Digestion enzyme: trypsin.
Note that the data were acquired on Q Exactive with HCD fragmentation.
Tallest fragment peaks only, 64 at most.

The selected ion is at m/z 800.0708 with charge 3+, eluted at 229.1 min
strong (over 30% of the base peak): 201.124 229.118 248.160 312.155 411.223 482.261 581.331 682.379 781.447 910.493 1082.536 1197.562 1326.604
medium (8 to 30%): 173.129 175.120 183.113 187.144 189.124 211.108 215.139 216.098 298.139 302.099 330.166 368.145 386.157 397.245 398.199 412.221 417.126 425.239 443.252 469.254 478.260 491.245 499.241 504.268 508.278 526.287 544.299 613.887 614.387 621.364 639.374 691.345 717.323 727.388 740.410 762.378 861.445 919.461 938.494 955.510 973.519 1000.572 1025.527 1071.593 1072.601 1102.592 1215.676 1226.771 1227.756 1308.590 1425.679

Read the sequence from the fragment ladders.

The neutral mass is 2397.191 Da for the 3+ precursor at m/z 800.0708.

Here is the y series, read from the C-terminus and starting from water plus a proton (19.018):
y2 248.160: +229.142 = possibly K + T (order not shown)
y3 411.223: +163.063 = Y
y4 482.261: +71.038 = A
y5 581.331: +99.070 = V
y6 682.379: +101.048 = T
y7 781.447: +99.068 = V
y8 910.493: +129.046 = E
y9 1025.527: +115.034 = D
y10 1082.536: +57.009 = G
y11 1197.562: +115.026 = D
y12 1326.604: +129.042 = E
y13 1425.679: +99.075 = V
Subtracting the last y ion from MH+: 972.52 = an open gap

In the b series, reading runs from the N-terminus and begins at a proton (1.007):
b2 229.118: +228.111 = possibly D + L/I, or E + V, or M + P (order not shown)
b3 330.166: +101.048 = T
b4 443.252: +113.086 = L/I
b5 544.299: +101.047 = T
b? 973.519: +429.220 = an open gap
b? 1072.601: +99.082 = V

So far the sequence reads [228.111]TLT[429.220]VEDGDEVTVAY[229.142], with masses in place of the unread parts. Leu and Ile weigh the same, so both are written L.

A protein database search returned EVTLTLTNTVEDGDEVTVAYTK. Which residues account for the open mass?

EV accounts for the 228.111 gap (calc. 228.111).
LTNT accounts for the 429.220 gap (calc. 429.222).
TK accounts for the 229.142 gap (calc. 229.143).
Calculated mass 2397.180 Da; observed 2397.191 Da.

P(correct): 99%
Identified fragments: {"internal-TL-CO": 187.144, "a2": 201.124, "b2-H2O": 211.108, "internal-TL": 215.139, "internal-TN": 216.098, "b2": 229.118, "y2": 248.160, "internal-EDG": 302.099, "b3-H2O": 312.155, "b3": 330.166, "y3": 411.223, "internal-EDGD": 417.126, "b4-H2O": 425.239, "b4": 443.252, "y4": 482.261, "b5-H2O": 526.287, "b5": 544.299, "y5": 581.331, "b6-H2O": 639.374, "y6": 682.379, "b7-H2O": 740.410, "y7": 781.447, "y8": 910.493, "b9-H2O": 955.510, "b9": 973.519, "y9": 1025.527, "b10": 1072.601, "y10": 1082.536, "y11": 1197.562, "y12-H2O": 1308.590, "y12": 1326.604, "y13": 1425.679}